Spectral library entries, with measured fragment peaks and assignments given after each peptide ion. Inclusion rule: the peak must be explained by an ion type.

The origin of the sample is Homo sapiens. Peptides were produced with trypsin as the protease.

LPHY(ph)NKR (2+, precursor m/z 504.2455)
303.217 : 21 = y2
320.211 : 12 = a3
348.205 : 18 = b3
417.257 : 33 = y3
455.252 : 21 = p-H3PO4++
478.147 : 16 = int. PHY(ph)
495.735 : 40 = p-NH3++
591.243 : 22 = b4
623.236 : 59 = int. HY(ph)NK
660.286 : 283 = y4
705.278 : 40 = b5
780.308 : 12 = y5-NH3
797.347 : 612 = y5
833.366 : 13 = b6
894.403 : 14 = y6
1007.482 : 999 = p
Match probability: 99%